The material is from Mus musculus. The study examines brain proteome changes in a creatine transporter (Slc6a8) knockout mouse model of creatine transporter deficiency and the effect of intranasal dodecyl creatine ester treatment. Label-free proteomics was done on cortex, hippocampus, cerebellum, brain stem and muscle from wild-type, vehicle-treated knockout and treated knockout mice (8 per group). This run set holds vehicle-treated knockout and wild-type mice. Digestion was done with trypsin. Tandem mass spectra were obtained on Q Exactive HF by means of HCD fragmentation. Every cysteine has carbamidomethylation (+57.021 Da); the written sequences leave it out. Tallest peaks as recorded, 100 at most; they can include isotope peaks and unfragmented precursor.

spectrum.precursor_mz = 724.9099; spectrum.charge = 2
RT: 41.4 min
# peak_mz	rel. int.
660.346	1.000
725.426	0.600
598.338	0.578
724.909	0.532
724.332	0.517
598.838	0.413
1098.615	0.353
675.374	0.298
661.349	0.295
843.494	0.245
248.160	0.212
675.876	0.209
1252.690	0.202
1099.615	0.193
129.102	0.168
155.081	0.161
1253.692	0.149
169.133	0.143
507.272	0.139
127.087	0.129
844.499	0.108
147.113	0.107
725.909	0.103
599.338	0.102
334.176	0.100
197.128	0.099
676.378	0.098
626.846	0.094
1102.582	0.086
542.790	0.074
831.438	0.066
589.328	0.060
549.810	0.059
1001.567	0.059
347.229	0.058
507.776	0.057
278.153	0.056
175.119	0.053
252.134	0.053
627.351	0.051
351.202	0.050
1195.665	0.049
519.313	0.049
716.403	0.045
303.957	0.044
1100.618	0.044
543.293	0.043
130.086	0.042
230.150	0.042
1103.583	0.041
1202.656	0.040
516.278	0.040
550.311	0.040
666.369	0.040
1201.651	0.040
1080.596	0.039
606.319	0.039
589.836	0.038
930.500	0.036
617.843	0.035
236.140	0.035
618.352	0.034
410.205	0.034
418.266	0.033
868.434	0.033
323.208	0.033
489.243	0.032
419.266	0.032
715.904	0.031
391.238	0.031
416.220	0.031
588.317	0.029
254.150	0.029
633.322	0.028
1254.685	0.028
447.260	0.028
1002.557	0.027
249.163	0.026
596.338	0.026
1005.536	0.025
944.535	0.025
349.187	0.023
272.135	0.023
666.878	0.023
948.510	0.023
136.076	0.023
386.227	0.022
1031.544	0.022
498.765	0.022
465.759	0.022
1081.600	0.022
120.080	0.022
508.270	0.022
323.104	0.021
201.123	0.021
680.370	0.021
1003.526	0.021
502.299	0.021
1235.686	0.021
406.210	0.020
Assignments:
147.113  y1
248.160  y2
347.229  y3
418.266  y4
519.313  y5
843.494  y8
944.535  y9
1001.567  y10
1098.615  y11
549.810  y11²⁺
1195.665  y12
598.338  y12²⁺
1252.690  y13
626.846  y13²⁺
675.374  y14²⁺
197.128  b2
254.150  b3
351.202  b4
606.319  b7
831.438  b9
930.500  b10
1031.544  b11
1102.582  b12
1201.651  b13
129.102  y1-H2O
130.086  y1-NH3
230.150  y2-H2O
1080.596  y11-H2O
589.328  y12-H2O²⁺
617.843  y13-H2O²⁺
666.369  y14-H2O²⁺
236.140  b3-H2O
588.317  b7-H2O
169.133  a2
323.208  a4
715.904  prec-H2O²⁺
716.403  prec-NH3²⁺
724.909  prec²⁺
127.087  internal PG-CO
155.081  internal PG
201.123  internal VT
252.134  internal PGP
349.187  internal PGPP
406.210  internal PGPPG
596.338  internal PQVTAV
249.163  y2 M+1
550.311  y11²⁺ M+1
598.838  y12²⁺ M+1
599.338  y12²⁺ M+2
627.351  y13²⁺ M+1
675.876  y14²⁺ M+1
676.378  y14²⁺ M+2
844.499  y8 M+1
1081.600  y11-H2O M+1
1099.615  y11 M+1
1100.618  y11 M+2
1103.583  b12 M+1
1202.656  b13 M+1
1253.692  y13 M+1
1254.685  y13 M+2
Proposed peptide: VPGPPGTPQVTAVTK (prob. 0.99)
PTMs: none | Chemical formula: C65H109N17O20 | Mass error: +1.2 ppm | Bond coverage: 13 of 14 | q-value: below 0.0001 | From protein: Titin (Ttn, A2ASS6) | Position in protein: 23047-23061 | Neutral mass: 1447.805 Da | Order not fixed by the main ion series: P8-Q9